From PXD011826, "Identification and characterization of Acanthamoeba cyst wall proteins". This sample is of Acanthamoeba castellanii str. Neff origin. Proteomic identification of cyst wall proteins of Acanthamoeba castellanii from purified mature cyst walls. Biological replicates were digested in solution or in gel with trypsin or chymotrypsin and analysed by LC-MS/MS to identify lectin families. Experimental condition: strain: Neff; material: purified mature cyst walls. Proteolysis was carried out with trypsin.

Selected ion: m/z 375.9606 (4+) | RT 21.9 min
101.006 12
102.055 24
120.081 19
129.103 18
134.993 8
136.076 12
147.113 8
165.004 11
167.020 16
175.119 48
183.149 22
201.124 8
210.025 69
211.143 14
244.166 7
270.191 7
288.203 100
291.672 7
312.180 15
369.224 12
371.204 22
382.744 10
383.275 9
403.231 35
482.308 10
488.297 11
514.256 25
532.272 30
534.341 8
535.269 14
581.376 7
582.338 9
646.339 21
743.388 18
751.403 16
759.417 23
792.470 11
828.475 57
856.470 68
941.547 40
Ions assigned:
| m/z | ion |
|---|---|
| 102.055 | immonium E |
| 120.081 | b2-NH3++ |
| 175.119 | y1 |
| 183.149 | internal PL-CO |
| 211.143 | internal PL |
| 270.191 | y2-H2O |
| 288.203 | y2 |
| 371.204 | b3 |
| 403.231 | y3 |
| 532.272 | y4 |
| 582.338 | b5-CH4SO |
| 646.339 | b5 |
| 743.388 | b6 |
| 792.470 | b7-CH4SO |
| 828.475 | a7 |
| 856.470 | b7 |
Candidate: RVDM(ox)KPLLEDIR
Probability: 0.99
Intensity explained: 57%; Cleavages seen: 8 of 11; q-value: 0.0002; Protein match: WH2 motif domain containing protein (ACA1_127630, L8GE17); Location: 147-158; Taxon: Acanthamoeba castellanii; Precursor neutral mass: 1499.813 Da